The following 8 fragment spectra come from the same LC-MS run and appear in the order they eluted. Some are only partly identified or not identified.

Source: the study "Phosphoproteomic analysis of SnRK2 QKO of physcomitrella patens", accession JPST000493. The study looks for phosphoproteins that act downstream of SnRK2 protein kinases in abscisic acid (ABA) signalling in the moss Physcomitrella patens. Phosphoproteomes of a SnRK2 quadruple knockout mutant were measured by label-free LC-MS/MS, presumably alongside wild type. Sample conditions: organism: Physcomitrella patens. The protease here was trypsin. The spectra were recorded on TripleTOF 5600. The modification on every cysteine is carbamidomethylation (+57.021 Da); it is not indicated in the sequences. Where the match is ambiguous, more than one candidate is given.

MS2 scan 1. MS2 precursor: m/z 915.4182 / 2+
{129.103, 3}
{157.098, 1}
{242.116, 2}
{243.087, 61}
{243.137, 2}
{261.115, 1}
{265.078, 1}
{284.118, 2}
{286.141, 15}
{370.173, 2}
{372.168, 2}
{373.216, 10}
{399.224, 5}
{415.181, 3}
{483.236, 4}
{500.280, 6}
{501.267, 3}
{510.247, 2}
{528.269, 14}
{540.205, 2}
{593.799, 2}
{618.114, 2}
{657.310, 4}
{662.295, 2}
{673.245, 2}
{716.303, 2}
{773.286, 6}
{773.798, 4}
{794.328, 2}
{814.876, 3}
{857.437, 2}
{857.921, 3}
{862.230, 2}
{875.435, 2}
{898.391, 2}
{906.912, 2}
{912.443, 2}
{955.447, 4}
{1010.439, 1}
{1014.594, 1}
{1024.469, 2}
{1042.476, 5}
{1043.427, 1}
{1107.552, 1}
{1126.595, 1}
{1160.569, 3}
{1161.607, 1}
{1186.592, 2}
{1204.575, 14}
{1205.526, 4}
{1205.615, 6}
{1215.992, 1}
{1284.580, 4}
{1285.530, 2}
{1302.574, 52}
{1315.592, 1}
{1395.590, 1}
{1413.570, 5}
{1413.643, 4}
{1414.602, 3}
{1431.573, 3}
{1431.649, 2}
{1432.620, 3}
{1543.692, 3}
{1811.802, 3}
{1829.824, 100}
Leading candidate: GVEIEPYSSLNTS(ph)PTR
Assignment confidence: more likely than not
Alternatives: GVEIEPYSS(ph)LNTSPTR [less likely]; GVEIEPYSSLNT(ph)SPTR [less likely]
Localization is not certain.
Fragment ions (best match): {"y3": 373.216, "y10": 1205.526, "y11": 1302.574, "b2": 157.098, "b3": 286.141, "b4": 399.224, "b5": 528.269, "y10-H3PO4": 1107.552, "y11-H2O": 1284.580, "y12-NH3": 1414.602, "a2": 129.103, "precursor-NH3++": 906.912}

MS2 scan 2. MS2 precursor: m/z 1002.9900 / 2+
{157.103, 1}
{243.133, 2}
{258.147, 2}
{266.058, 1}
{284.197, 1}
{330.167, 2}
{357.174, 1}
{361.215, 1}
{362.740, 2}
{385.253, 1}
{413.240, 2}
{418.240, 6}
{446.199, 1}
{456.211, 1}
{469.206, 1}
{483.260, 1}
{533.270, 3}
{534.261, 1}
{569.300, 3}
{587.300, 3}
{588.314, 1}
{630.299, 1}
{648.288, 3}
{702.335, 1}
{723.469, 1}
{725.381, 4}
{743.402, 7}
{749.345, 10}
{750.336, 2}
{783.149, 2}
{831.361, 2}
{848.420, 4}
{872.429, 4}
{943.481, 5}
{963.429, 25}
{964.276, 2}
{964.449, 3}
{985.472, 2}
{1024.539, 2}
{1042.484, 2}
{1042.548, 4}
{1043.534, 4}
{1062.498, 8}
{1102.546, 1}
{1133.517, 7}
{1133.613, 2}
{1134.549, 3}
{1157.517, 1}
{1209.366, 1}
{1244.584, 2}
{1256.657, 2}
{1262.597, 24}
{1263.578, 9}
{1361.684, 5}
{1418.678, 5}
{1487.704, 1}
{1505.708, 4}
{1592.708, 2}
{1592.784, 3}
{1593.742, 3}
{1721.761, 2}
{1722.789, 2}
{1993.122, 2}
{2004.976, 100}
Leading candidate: GIIESSGVEAVDVTDDGSVR
Assignment confidence: almost certain
Fragment ions: {"y3": 361.215, "y4": 418.240, "y5": 533.270, "y6": 648.288, "y7": 749.345, "y8": 848.420, "y9": 963.429, "y10": 1062.498, "y12": 1262.597, "y14": 1418.678, "y15": 1505.708, "y16": 1592.708, "y17": 1721.761, "b3": 284.197, "b4": 413.240, "b6": 587.300, "b8": 743.402, "b9": 872.429, "b10": 943.481, "b11": 1042.548, "b13": 1256.657, "y12-H2O": 1244.584, "y15-H2O": 1487.704, "b6-H2O": 569.300, "b8-H2O": 725.381, "b11-H2O": 1024.539, "precursor": 2004.976, "internal IE": 243.133, "internal IES": 330.167, "internal GVEA": 357.174}

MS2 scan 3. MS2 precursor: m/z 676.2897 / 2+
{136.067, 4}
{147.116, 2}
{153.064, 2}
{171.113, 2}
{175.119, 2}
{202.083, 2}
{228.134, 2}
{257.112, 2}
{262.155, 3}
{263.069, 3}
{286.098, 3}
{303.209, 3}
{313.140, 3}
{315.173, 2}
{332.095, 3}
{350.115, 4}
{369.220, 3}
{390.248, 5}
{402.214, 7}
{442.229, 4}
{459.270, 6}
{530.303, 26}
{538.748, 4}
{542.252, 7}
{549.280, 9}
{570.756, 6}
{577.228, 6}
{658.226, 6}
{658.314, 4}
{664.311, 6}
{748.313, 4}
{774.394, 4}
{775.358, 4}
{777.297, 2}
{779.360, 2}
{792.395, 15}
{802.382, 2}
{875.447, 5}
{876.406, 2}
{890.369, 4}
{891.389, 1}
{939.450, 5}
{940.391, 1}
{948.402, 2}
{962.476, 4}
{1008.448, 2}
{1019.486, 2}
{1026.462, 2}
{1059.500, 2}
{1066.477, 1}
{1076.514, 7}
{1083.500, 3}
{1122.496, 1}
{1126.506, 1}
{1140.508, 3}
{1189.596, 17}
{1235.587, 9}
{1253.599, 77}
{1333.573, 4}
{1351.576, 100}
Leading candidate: LGGSM(ox)DFAS(ph)SRK
Assignment confidence: highly likely
Alternatives: LGGSM(ox)DFASS(ph)RK [less likely]
Localization is not certain.
Fragment ions (best match): {"y2": 303.209, "y3": 390.248, "y6": 775.358, "y7": 890.369, "b2": 171.113, "b3": 228.134, "b6": 577.228, "y4-H3PO4": 459.270, "y5-H3PO4": 530.303, "y7-H3PO4": 792.395, "y8-H3PO4": 939.450, "y9-H3PO4": 1026.462, "y10-H3PO4": 1083.500, "y10-H3PO4++": 542.252, "y11-H3PO4": 1140.508, "y11-H3PO4++": 570.756, "precursor": 1351.576, "internal GGS": 202.083}

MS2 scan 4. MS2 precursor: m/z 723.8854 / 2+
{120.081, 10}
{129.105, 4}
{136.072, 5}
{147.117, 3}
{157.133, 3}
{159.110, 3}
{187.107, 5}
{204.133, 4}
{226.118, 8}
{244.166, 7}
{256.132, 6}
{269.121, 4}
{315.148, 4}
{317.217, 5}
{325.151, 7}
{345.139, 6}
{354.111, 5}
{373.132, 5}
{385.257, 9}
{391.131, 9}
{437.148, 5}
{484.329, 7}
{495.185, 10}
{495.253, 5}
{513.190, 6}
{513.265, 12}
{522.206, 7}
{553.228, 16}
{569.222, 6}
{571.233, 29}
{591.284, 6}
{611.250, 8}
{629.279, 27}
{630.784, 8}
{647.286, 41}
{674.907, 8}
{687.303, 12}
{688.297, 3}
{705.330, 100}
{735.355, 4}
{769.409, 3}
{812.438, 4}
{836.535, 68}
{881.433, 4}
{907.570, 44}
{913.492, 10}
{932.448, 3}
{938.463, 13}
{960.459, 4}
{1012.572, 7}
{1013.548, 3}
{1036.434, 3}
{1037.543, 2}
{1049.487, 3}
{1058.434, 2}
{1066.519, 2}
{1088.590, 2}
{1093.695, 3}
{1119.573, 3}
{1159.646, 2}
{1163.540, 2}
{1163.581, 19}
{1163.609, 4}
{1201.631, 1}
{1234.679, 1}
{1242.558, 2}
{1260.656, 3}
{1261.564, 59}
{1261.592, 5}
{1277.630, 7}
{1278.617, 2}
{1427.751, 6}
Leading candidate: SVS(ph)SVAPAALVPIR
Assignment confidence: more likely than not
Alternatives: S(ph)VSSVAPAALVPIR [less likely]; SVSS(ph)VAPAALVPIR [less likely]
Localization is not certain.
Fragment ions (best match): {"y3": 385.257, "y4": 484.329, "y8": 836.535, "y9": 907.570, "y12": 1260.656, "b2": 187.107, "b3": 354.111, "b6": 611.250, "b3-H3PO4": 256.132, "b5-H2O": 522.206, "b6-H3PO4": 513.265, "a2": 159.110, "precursor-H3PO4++": 674.907}

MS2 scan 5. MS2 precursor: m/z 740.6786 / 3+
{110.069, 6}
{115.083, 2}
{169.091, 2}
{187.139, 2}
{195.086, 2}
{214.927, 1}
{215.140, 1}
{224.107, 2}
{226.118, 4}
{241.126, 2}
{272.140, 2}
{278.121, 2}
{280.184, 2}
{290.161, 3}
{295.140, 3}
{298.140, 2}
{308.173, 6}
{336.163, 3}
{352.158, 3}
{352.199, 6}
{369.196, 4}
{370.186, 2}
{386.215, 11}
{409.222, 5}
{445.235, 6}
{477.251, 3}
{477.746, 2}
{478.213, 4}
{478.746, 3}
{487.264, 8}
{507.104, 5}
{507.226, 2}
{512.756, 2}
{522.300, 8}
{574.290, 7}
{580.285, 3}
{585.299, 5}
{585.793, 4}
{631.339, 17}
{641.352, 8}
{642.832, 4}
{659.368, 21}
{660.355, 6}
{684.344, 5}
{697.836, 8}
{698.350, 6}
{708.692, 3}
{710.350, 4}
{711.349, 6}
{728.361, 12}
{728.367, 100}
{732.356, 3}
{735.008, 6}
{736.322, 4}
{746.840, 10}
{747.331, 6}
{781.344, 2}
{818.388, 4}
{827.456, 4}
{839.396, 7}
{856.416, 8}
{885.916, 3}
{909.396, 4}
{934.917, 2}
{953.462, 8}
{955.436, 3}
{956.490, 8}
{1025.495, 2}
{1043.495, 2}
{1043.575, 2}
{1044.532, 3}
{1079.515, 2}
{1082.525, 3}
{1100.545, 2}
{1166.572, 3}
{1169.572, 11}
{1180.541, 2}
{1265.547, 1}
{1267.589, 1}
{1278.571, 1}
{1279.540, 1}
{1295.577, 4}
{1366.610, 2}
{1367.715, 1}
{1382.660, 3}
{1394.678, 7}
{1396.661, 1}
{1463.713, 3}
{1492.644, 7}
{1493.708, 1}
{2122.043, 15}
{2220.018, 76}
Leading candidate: TLHGLHPAESGS(ph)PQPGSTPNR
Assignment confidence: almost certain
Fragment ions: {"y3": 386.215, "y4": 487.264, "y5": 574.290, "y7": 728.367, "y8": 856.416, "y9": 953.462, "y9++": 477.251, "y15++": 781.344, "y18++": 934.917, "b2": 215.140, "b3": 352.199, "b4": 409.222, "b5": 522.300, "b6": 659.368, "b8": 827.456, "b9": 956.490, "b9++": 478.746, "b11": 1100.545, "b14": 1492.644, "b14++": 746.840, "y2-NH3": 272.140, "y7-H2O": 710.350, "y7-NH3": 711.349, "y8-NH3": 839.396, "y11-H3PO4": 1079.515, "y12-H3PO4": 1166.572, "y13-H3PO4": 1295.577, "y14-H3PO4": 1366.610, "y15-H3PO4": 1463.713, "y15-H3PO4++": 732.356, "y18-H3PO4++": 885.916, "b6-H2O": 641.352, "b11-H2O": 1082.525, "b12-H3PO4": 1169.572, "b12-H3PO4++": 585.299, "b14-H3PO4": 1394.678, "b14-H3PO4++": 697.836, "b17-H3PO4++": 818.388, "b18-NH3++": 909.396, "precursor-NH3+++": 735.008, "precursor": 2220.018, "internal HG": 195.086, "internal PQ": 226.118, "internal PAE": 298.140, "internal LHG": 308.173, "imm(H)": 110.069}

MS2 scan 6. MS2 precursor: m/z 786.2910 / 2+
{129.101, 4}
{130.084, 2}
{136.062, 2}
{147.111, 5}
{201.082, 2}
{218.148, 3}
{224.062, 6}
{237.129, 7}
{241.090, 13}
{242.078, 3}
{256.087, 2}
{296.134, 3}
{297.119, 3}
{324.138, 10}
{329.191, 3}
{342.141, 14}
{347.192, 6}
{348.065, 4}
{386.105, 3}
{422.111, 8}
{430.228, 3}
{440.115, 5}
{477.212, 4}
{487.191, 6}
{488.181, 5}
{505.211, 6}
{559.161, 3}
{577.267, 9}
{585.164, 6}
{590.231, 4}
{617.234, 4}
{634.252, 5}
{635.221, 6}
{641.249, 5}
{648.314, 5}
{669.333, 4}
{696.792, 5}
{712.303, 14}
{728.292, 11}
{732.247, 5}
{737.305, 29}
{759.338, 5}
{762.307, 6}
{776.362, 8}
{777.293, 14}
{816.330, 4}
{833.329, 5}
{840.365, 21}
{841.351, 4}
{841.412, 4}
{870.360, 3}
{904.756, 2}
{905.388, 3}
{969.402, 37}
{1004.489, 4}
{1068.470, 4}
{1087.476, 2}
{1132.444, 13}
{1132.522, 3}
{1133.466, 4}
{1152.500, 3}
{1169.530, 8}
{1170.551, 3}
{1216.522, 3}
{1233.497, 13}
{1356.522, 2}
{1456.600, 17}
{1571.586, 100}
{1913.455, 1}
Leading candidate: S(ph)GNTYEQAM(ox)M(ox)EAK
Assignment confidence: almost certain
Fragment ions: {"y1": 147.111, "y2": 218.148, "y3": 347.192, "y5": 641.249, "y6": 712.303, "y7": 840.365, "y8": 969.402, "y9": 1132.444, "y10": 1233.497, "b4": 440.115, "y1-H2O": 129.101, "y1-NH3": 130.084, "y4-CH4SO": 430.228, "b3-H3PO4": 241.090, "b4-H3PO4": 342.141, "b4-H2O": 422.111, "b5-H3PO4": 505.211, "b5-H2O": 585.164, "b6-H3PO4": 634.252, "b7-H3PO4": 762.307, "b8-H3PO4": 833.329, "precursor-H3PO4++": 737.305, "precursor-H2O++": 777.293}

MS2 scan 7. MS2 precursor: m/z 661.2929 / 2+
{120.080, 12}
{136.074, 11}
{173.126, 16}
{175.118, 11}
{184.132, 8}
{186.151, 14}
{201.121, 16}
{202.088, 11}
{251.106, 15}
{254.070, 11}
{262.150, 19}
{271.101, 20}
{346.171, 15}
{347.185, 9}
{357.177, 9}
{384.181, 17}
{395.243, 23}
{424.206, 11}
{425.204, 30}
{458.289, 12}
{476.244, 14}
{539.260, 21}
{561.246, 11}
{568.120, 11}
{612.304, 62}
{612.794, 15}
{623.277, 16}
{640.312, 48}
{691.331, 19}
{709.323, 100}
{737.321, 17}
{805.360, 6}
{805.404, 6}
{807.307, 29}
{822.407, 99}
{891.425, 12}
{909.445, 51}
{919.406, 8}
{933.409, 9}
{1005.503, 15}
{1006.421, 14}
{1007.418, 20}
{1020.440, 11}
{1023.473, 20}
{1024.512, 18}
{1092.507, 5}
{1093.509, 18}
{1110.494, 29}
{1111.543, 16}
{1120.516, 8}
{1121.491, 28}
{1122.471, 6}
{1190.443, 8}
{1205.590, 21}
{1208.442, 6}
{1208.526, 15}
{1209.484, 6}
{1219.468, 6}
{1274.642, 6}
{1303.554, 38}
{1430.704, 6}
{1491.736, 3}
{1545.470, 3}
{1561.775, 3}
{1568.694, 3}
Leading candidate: LSNSLS(ph)TNYSR
Assignment confidence: highly likely
Fragment ions: {"y1": 175.118, "y2": 262.150, "y4": 539.260, "y5": 640.312, "y6": 807.307, "y8": 1007.418, "y9++": 561.246, "b2": 201.121, "y5-NH3": 623.277, "y6-H3PO4": 709.323, "y7-H3PO4": 822.407, "y8-H3PO4": 909.445, "y9-H3PO4": 1023.473, "b4-H2O": 384.181, "a2": 173.126, "precursor-H3PO4++": 612.304, "imm(Y)": 136.074}

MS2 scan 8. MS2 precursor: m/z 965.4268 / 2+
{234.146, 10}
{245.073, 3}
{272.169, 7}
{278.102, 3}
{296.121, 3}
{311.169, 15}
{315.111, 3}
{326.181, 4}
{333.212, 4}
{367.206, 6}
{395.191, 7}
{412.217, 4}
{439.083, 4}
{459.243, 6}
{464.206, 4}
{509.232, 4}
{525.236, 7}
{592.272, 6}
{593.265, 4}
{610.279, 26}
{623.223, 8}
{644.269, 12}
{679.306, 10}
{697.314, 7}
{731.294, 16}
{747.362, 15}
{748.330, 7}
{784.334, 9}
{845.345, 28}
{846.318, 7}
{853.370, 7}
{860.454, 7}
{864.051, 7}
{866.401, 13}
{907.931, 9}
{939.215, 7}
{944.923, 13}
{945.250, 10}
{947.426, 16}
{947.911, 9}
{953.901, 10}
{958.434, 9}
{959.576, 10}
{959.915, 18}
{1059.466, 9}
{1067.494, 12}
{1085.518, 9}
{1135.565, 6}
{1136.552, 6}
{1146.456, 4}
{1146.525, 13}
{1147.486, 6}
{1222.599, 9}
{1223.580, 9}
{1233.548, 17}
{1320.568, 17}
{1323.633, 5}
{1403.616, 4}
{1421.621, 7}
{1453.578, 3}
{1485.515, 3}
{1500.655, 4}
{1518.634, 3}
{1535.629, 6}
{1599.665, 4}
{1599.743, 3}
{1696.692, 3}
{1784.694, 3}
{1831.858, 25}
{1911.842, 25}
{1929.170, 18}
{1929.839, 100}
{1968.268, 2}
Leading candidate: (pyro)-QSPVNTSSSTLNSSGS(ph)VSK
Assignment confidence: about even
Alternatives: (pyro)-QSPVNTSSSTLNSS(ph)GSVSK [about even]; (pyro)-QSPVNTSSSTLNS(ph)SGSVSK [less likely]
Localization is not certain.
Fragment ions (best match): {"y2": 234.146, "y3": 333.212, "y6": 644.269, "y7": 731.294, "y8": 845.345, "y9": 958.434, "y10": 1059.466, "y11": 1146.525, "y12": 1233.548, "y13": 1320.568, "y14": 1421.621, "y15": 1535.629, "y17++": 866.401, "b3": 296.121, "b4": 395.191, "b5": 509.232, "b6": 610.279, "b7": 697.314, "b8": 784.334, "b11": 1085.518, "b17": 1696.692, "y8-H3PO4": 747.362, "y9-H3PO4": 860.454, "y12-H3PO4": 1135.565, "y13-H3PO4": 1222.599, "y14-H3PO4": 1323.633, "y14-H2O": 1403.616, "y15-NH3": 1518.634, "b6-H2O": 592.272, "b6-NH3": 593.265, "b7-H2O": 679.306, "b9-H2O": 853.370, "b11-H2O": 1067.494, "precursor": 1929.839, "internal PVN": 311.169, "internal PVNT": 412.217}